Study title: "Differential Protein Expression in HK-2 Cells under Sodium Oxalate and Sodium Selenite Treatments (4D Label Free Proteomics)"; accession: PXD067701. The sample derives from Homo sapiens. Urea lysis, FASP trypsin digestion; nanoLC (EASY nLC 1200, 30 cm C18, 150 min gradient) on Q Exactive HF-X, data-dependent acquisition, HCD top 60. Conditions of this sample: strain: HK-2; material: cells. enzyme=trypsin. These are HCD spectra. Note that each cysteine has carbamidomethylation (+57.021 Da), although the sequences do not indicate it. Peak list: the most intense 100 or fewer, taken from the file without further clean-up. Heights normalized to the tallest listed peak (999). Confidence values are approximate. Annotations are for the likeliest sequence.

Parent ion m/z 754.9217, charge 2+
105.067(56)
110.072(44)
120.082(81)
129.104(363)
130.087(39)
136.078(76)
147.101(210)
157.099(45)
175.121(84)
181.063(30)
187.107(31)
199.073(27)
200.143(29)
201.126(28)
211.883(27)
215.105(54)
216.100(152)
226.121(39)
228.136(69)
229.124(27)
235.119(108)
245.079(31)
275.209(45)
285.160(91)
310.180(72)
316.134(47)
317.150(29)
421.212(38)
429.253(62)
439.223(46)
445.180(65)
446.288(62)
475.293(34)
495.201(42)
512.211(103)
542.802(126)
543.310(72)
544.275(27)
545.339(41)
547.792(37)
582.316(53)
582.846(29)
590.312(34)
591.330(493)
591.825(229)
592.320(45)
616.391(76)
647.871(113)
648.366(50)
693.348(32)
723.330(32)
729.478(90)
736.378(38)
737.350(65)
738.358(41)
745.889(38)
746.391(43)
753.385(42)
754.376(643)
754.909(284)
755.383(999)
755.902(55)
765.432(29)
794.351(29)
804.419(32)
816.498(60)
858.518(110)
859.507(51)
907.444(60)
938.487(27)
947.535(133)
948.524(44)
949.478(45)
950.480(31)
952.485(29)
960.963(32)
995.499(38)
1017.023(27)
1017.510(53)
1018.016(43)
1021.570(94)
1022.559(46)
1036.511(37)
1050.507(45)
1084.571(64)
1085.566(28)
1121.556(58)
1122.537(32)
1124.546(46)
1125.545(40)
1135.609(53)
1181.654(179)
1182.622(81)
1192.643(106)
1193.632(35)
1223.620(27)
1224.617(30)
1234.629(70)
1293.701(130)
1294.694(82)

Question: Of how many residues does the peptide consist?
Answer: Peptide length = 13 residues.

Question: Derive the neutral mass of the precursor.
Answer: 1507.829 Da [(m/z − 1.00728) × 2].

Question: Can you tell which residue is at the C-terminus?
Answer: K = lysine.

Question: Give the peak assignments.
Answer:
m/z 275.209: y2+ +KK
m/z 816.498: y7+
m/z 947.535: y8+ +M
m/z 542.802: y9++ +H
m/z 1181.654: y10+ +P
m/z 591.330: y10++
m/z 647.871: y11++ +I
m/z 215.105: b2+ +VD
m/z 693.348: b6+
m/z 1050.507: b9+ +DIE
m/z 1121.556: b10+ +A
m/z 1234.629: b11+ +L
m/z 129.104: y1-H2O+
m/z 130.087: y1-NH3+
m/z 582.316: y10-H2O++
m/z 310.180: b3-H2O+
m/z 187.107: a2+
m/z 110.072: immonium H

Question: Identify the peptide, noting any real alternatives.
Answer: VDIPHMDIEALKK
Certainty: 99%

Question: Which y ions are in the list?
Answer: y2, y7, y8, y9, y10 and y11.

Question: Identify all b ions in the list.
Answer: b2, b6, b9, b10 and b11.

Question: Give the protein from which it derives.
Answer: Large ribosomal subunit protein uL1 (RPL10A, P62906), residues 80 to 92.

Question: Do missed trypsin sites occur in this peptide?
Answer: Yes; the enzyme missed 1, after K12.